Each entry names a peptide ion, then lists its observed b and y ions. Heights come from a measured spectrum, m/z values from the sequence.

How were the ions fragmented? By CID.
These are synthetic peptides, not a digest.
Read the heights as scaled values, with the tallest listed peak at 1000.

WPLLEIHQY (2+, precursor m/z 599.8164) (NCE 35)
182.081 36 <y1>; 284.139 186 <b2>; 310.140 216 <y2>; 345.166 7 <y5(2+)>; 397.223 392 <b3>
445.250 121 <b7(2+)>; 447.199 547 <y3>; 458.250 58 <y7(2+)>; 506.777 808 <y8(2+)>; 509.279 805 <b8(2+)>
510.307 513 <b4>; 560.283 800 <y4>; 639.350 196 <b5>; 689.325 567 <y5>; 752.434 137 <b6>
802.409 1000 <y6>; 889.493 570 <b7>; 915.493 693 <y7>; 1012.546 708 <y8>; 1017.552 24 <b8>

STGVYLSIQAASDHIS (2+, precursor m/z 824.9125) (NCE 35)
246.108 7 <b3>; 345.177 94 <b4>; 356.193 46 <y3>; 471.220 64 <y4>; 471.238 64 <y9(2+)>
508.240 106 <b5>; 558.252 460 <y5>; 571.296 9 <y11(2+)>; 621.324 200 <b6>; 629.289 327 <y6>
652.828 76 <y12(2+)>; 700.326 409 <y7>; 702.362 63 <y13(2+)>; 708.356 126 <b7>; 715.849 755 <b14(2+)>
730.873 28 <y14(2+)>; 772.391 521 <b15(2+)>; 781.396 57 <y15(2+)>; 828.385 15 <y8>; 941.469 323 <y9>
949.499 160 <b9>; 1020.536 173 <b10>; 1028.501 1000 <y10>; 1091.573 303 <b11>; 1141.585 478 <y11>
1178.605 60 <b12>; 1293.632 58 <b13>; 1304.648 494 <y12>; 1403.717 7 <y13>; 1430.691 54 <b14>
1460.738 20 <y14>

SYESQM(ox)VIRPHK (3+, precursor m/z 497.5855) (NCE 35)
147.113 2 <y1>; 191.116 1 <y3(2+)>; 251.103 119 <b2>; 269.166 2 <y4(2+)>; 284.172 1 <y2>
325.708 2 <y5(2+)>; 375.243 5 <y6(2+)>; 380.145 26 <b3>; 381.224 10 <y3>; 448.760 11 <y7(2+)>
467.177 8 <b4>; 512.790 23 <y8(2+)>; 537.326 3 <y4>; 555.766 2 <b9(2+)>; 556.306 158 <y9(2+)>
595.236 2 <b5>; 604.292 5 <b10(2+)>; 620.827 1000 <y10(2+)>; 650.410 2 <y5>; 672.822 14 <b11(2+)>
702.359 19 <y11(2+)>; 742.271 1 <b6>; 749.478 3 <y6>; 841.340 1 <b7>; 896.513 1 <y7>
954.424 1 <b8>; 1024.572 1 <y8>; 1110.525 1 <b9>; 1111.604 1 <y9>; 1207.578 1 <b10>

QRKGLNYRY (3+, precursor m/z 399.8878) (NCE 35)
143.087 59 <b2(2+)>; 182.081 92 <y1>; 207.135 10 <b3(2+)>; 235.645 17 <b4(2+)>; 251.126 39 <y3(2+)>
285.167 64 <b2>; 292.187 92 <b5(2+)>; 308.148 50 <y4(2+)>; 338.182 167 <y2>; 349.209 38 <b6(2+)>
364.690 243 <y5(2+)>; 393.201 76 <y6(2+)>; 413.262 134 <b3>; 430.741 36 <b7(2+)>; 457.248 264 <y7(2+)>
470.283 82 <b4>; 501.246 1000 <y3>; 535.299 78 <y8(2+)>; 583.367 105 <b5>; 615.289 744 <y4>
697.410 4 <b6>; 728.373 36 <y5>; 785.394 74 <y6>; 860.474 1 <b7>; 913.489 6 <y7>

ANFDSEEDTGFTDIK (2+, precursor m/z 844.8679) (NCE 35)
260.197 143 <y2>; 333.156 128 <b3>; 375.224 206 <y3>; 391.208 5 <y7(2+)>; 448.183 221 <b4>
476.271 661 <y4>; 513.243 2 <y9(2+)>; 535.215 145 <b5>; 577.764 2 <y10(2+)>; 621.280 49 <y11(2+)>
623.340 315 <y5>; 664.257 243 <b6>; 678.794 26 <y12(2+)>; 680.361 939 <y6>; 752.328 934 <y13(2+)>
781.409 728 <y7>; 793.300 255 <b7>; 809.349 84 <y14(2+)>; 896.436 845 <y8>; 908.327 404 <b8>
1009.375 333 <b9>; 1025.479 1000 <y9>; 1066.396 123 <b10>; 1154.521 509 <y10>; 1213.464 398 <b11>
1241.553 846 <y11>; 1314.512 210 <b12>; 1356.580 572 <y12>; 1429.539 295 <b13>; 1503.649 164 <y13>
1542.623 296 <b14>

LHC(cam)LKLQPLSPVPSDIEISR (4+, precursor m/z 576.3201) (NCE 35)
175.119 3 <y1>; 188.121 1 <y3(2+)>; 218.125 1 <b5(3+)>; 251.150 9 <b2>; 262.151 14 <y2>
298.506 3 <b7(3+)>; 309.184 12 <y5(2+)>; 366.698 8 <y6(2+)>; 368.551 2 <b9(3+)>; 375.235 49 <y3>
383.226 2 <b6(2+)>; 397.562 8 <b10(3+)>; 410.214 2 <y7(2+)>; 411.181 4 <b3>; 429.913 50 <b11(3+)>
447.255 7 <b7(2+)>; 458.740 673 <y8(2+)>; 462.936 65 <b12(3+)>; 495.287 9 <b13(3+)>; 495.781 10 <b8(2+)>
504.278 97 <y4>; 508.275 1 <y9(2+)>; 524.265 13 <b4>; 524.297 13 <b14(3+)>; 552.323 14 <b9(2+)>
556.801 32 <y10(2+)>; 562.640 8 <b15(3+)>; 593.672 3 <y16(3+)>; 595.839 114 <b10(2+)>; 600.334 60 <b16(3+)>
617.362 21 <y5>; 631.367 4 <y17(3+)>; 652.360 2 <b5>; 681.043 24 <b18(3+)>; 693.900 1000 <b12(2+)>
705.385 3 <y13(2+)>; 710.054 23 <b19(3+)>; 730.396 3 <y19(3+)>; 732.389 19 <y6>; 742.426 9 <b13(2+)>
785.942 13 <b14(2+)>; 819.421 18 <y7>; 843.456 82 <b15(2+)>; 893.503 5 <b7>; 916.473 69 <y8>
946.546 1 <y17(2+)>; 964.519 8 <b17(2+)>; 990.555 1 <b8>; 1026.562 1 <y18(2+)>; 1103.639 1 <b9>
1199.627 1 <y11>